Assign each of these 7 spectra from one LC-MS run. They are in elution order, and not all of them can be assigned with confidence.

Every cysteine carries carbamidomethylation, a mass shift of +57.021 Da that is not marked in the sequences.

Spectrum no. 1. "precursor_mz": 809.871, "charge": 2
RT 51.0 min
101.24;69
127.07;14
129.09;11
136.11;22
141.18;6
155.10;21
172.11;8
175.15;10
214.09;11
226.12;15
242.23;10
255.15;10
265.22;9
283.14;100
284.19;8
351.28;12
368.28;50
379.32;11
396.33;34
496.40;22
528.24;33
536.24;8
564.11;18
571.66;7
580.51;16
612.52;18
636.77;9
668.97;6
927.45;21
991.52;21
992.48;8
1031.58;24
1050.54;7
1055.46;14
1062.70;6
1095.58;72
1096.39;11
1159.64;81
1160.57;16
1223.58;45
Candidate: GPQLPAPNM[+15.9949]LM[+31.9898]MDR
Reliability: 0.15
Other possibilities: GPQLPAPNM[+15.9949]LMM[+31.9898]DR, probability 0.10; GPQLPAPNMLM[+15.9949]M[+31.9898]DR, probability 0.10
The site of the modification is ambiguous.
Measured neutral mass: 1617.727 Da
What each peak is (top candidate):
283.14,b(3)
368.28,a(4)
1223.58,y(10)
396.33,b(4)
528.24,y(8)^2
155.10,b(2)
612.52,y(10)^2
1055.46,y(8)
127.07,a(2)
379.32,b(4)-NH3
255.15,a(3)
175.15,y(1)
265.22,b(3)-H2O
668.97,y(11)^2

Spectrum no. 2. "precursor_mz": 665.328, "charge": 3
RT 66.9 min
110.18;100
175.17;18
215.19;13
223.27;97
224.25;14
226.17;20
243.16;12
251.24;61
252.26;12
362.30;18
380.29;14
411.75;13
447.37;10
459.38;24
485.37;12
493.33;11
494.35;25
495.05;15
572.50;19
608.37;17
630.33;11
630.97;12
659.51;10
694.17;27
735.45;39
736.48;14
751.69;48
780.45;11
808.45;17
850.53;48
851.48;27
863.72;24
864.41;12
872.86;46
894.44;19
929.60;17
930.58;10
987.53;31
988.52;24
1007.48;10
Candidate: HIEIN[+0.9840]GDNLHDYLGVQR
Reliability: 0.90
Other possibilities: HIEINGDN[+0.9840]LHDYLGVQR, probability 0.05
The site of the modification is ambiguous.
Modifications: deamidation on N5
Measured neutral mass: 1992.962 Da
What each peak is (top candidate):
110.18,imm H
223.27,a(2)
251.24,b(2)
751.69,y(13)^2
850.53,y(7)
872.86,y(15)^2
735.45,y(6)
987.53,y(8)
851.48,y(7) 13C
694.17,y(12)^2
494.35,y(8)^2
459.38,y(4)
988.52,y(8) 13C
572.50,y(5)
894.44,b(8)
175.17,y(1)
608.37,b(5)
736.48,y(6) 13C
380.29,b(3)
485.37,y(8)-H2O^2
630.33,b(11)^2
493.33,b(4)
780.45,b(7)
1007.48,b(9)
659.51,parent-H2O^3

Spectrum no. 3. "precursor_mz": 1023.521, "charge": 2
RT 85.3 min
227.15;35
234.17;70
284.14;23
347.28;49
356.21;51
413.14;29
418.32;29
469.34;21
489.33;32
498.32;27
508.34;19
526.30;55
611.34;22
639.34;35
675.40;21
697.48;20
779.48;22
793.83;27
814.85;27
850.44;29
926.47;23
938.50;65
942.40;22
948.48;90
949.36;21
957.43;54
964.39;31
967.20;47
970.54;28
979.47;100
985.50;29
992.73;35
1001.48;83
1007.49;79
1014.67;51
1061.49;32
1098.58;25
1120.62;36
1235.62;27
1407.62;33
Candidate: LGPEEITADIPNVGEAALSK, carrying a sodium ion in place of a proton (+21.982 Da) at an undetermined site
Reliability: 0.90
Measured neutral mass: 2045.027 Da
What each peak is:
948.48,b(9)
234.17,y(2)
938.50,y(18)^2
526.30,b(5)
1014.67,parent-H2O^2
347.28,y(3)
967.20,y(19)^2
639.34,b(6)
1407.62,y(14)
489.33,y(5)
1061.49,b(10)
418.32,y(4)
985.50,y(10)
498.32,a(5)
1235.62,y(12)
1098.58,y(11)
611.34,a(6)
949.36,b(9) 13C
675.40,y(7)
508.34,b(5)-H2O

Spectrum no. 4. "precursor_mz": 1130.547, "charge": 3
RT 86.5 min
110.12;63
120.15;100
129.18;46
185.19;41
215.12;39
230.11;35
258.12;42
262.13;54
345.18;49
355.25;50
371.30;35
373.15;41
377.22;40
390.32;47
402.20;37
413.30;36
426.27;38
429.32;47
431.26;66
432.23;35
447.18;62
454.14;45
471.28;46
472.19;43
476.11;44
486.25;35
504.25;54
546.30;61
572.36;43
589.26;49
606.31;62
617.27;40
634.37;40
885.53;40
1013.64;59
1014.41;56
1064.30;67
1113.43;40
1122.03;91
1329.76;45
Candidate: FNDSGIVGCLTVTPYYN[+0.9840]RPTQEGLFQHFK
Reliability: 0.35
Other possibilities: FNDSGIVGCLTVTPYYNRPTQEGLFQ[+0.9840]HFK, probability 0.25; FNDSGIVGCLTVTPYYNRPTQ[+0.9840]EGLFQHFK, probability 0.20
The site of the modification is ambiguous.
Measured neutral mass: 3388.619 Da
What each peak is (top candidate):
120.15,imm F
1064.30,y(17)^2
431.26,y(3)
110.12,imm H
1013.64,y(16)^2
262.13,b(2)
129.18,y(1)-H2O
377.22,b(3)
634.37,b(6)
885.53,b(16)-H2O^2
1113.43,y(18)^2
413.30,y(3)-H2O

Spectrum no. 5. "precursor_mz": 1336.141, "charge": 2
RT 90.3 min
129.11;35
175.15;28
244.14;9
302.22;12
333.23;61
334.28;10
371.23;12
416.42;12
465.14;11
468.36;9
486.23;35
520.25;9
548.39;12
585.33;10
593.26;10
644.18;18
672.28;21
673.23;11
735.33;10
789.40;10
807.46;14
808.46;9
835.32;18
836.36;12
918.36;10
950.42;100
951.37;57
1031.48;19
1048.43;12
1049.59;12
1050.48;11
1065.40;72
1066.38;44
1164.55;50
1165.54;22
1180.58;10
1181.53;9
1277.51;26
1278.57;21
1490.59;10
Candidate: IEKDWYTLMNVIVN[+0.9840]GSASEADSAR picked at isotope +1
Reliability: 0.90
Modifications: deamidation on N14
Measured neutral mass: 2670.267 Da (M+1 peak)
What each peak is:
950.42,y(10)
1065.40,y(11)
333.23,y(3)
951.37,y(10) 13C
1164.55,y(12)
1066.38,y(11) 13C
486.23,b(4)
175.15,y(1)
1277.51,y(13) or b(10)-NH3
1165.54,y(12) 13C
672.28,b(5)
1031.48,b(8)-H2O
835.32,b(6)
807.46,a(6)
371.23,b(3)
1049.59,b(8)
1048.43,y(11)-NH3
836.36,b(6) 13C
673.23,b(5) 13C
735.33,y(7)
789.40,y(8)-NH3
918.36,b(7)-H2O or y(18)^2
1180.58,b(9)
1490.59,y(15)
468.36,b(4)-H2O
1181.53,b(9) 13C

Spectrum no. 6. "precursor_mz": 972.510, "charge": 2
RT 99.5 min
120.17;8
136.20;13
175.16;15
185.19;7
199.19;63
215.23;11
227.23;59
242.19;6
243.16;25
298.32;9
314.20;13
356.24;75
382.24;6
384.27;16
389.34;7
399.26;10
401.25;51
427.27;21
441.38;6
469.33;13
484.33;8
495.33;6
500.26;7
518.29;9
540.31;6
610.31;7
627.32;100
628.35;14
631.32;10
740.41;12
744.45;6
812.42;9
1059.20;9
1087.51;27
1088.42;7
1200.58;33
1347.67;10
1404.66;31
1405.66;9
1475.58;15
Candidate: ILELAGFLD[-18.0106]SYIPEPER
Reliability: 0.35
Other possibilities: IIELAGFLD[-18.0106]SYIPEPER, probability 0.35; ILELAGFLDS[-18.0106]YIPEPER, probability 0.20
Measured neutral mass: 1943.005 Da
What each peak is (top candidate):
627.32,y(5)
356.24,b(3)
199.19,a(2)
227.23,b(2)
401.25,y(3)
1200.58,y(10)
1404.66,y(12)
1087.51,y(9)
384.27,y(3)-NH3
175.16,y(1)
1475.58,y(13)
628.35,y(5) 13C
469.33,b(4)
136.20,imm Y
740.41,y(6)
1347.67,y(11)
1405.66,y(12) 13C
120.17,imm F
610.31,y(5)-NH3
1088.42,y(9) 13C
744.45,b(7)
441.38,a(4)
540.31,b(5)

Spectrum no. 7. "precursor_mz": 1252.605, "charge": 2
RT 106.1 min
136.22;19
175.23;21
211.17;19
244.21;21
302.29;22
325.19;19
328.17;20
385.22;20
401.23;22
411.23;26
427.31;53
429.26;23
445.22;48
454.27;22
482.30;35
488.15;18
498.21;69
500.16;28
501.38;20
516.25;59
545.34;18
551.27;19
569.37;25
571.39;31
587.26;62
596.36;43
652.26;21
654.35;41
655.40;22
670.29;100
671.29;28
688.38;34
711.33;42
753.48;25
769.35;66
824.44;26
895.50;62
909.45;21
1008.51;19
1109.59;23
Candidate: [+42.0106]-VSDTAATVTGYADTTIALDNSTFK
Reliability: 0.40
Measured neutral mass: 2503.195 Da
What each peak is:
670.29,b(7)-H2O
498.21,b(5)-H2O
769.35,b(8)-H2O
895.50,y(8)
587.26,b(6)
516.25,b(5)
445.22,b(4)
596.36,y(5)
711.33,y(6)
482.30,y(4)
688.38,b(7)
671.29,b(7)-H2O 13C
824.44,y(7)
569.37,b(6)-H2O
1109.59,y(10)
1008.51,y(9)
211.17,b(2)-H2O
136.22,imm Y

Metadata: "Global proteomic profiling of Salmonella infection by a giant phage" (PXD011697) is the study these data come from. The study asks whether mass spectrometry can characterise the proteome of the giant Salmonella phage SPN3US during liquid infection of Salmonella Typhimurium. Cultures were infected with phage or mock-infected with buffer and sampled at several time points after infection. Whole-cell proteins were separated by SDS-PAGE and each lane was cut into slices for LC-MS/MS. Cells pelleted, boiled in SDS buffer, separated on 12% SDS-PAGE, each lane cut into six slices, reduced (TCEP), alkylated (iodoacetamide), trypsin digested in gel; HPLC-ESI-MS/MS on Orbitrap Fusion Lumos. The sample: organism: Salmonella enterica serovar Typhimurium; material: cells; medium: M9CA medium with glucose. Digestion protease: trypsin. Acquisition was done on Orbitrap Fusion Lumos. Low-resolution MS/MS; allow 0.5 m/z on fragment masses.